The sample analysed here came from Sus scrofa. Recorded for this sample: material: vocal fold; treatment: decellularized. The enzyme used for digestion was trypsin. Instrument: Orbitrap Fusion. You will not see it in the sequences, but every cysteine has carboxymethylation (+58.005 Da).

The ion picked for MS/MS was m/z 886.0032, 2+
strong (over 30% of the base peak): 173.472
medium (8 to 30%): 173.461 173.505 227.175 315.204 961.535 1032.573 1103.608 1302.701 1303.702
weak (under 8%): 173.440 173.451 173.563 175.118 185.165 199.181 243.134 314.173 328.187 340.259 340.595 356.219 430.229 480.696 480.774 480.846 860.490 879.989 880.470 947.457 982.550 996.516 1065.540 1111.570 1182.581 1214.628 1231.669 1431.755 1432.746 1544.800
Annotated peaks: 199.181 is a2 | 227.175 is b2 | 314.173 is LEA internal | 315.204 is y3 | 340.259 is b3 | 356.219 is LLE internal | 430.229 is y4 | 860.490 is y8 | 961.535 is y9 | 1032.573 is y10 | 1103.608 is y11 | 1231.669 is y12 | 1302.701 is y13 | 1303.702 is y13 isotope | 1431.755 is y14 | 1432.746 is y14 isotope
Call: LLLEAQAATGFLLDPAK (prob. 99%)
Elemental formula: C82H135N19O24
Calculated mass: 1769.9927 Da
Matched intensity: 38%
Bond coverage: 10 of 16
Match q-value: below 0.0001
Residues the ladder does not order: G10-L13, P15-K17